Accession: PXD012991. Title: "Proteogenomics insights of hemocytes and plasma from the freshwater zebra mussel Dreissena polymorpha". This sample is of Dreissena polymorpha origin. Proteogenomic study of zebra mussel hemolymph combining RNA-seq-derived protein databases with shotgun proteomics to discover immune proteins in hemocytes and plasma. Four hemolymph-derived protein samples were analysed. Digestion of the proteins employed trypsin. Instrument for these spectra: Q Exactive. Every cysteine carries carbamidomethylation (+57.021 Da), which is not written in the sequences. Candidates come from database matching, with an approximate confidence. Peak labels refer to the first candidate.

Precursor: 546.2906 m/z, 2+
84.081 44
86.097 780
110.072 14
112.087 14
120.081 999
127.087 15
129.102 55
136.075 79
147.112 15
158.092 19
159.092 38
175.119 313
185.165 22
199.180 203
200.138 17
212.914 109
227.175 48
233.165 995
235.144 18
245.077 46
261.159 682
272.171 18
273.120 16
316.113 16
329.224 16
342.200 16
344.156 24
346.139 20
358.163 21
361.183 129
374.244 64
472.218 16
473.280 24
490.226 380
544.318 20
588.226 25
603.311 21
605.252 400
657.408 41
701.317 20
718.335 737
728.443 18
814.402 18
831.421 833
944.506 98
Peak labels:
175.119: y1
361.183: y3
490.226: y4
605.252: y5
718.335: y6
831.421: y7
944.506: y8
261.159: b2
374.244: b3
158.092: y1-NH3
273.120: y2-NH3
344.156: y3-NH3
472.218: y4-H2O
588.226: y5-NH3
233.165: a2
199.180: internal LI-CO
227.175: internal LI
245.077: internal DE
316.113: internal DEA
342.200: internal ILD
358.163: internal LDE
86.097: Imm-L/I
112.087: Imm-R-NH3
120.081: Imm-F
Top candidate: FLILDEADR, 99%
Modified residues: none
Molecular formula: C49H78N12O16
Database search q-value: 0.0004
Protein: RNA helicase (DPMN_135998, A0A9D4JDD9)
Location: 457-465
Protein's organism: Dreissena polymorpha
Likely interfering peptide: DTFALAAAVGR/2 at m/z 546.30, with y5 473.280, y6 544.318, y7 657.408, y8 728.443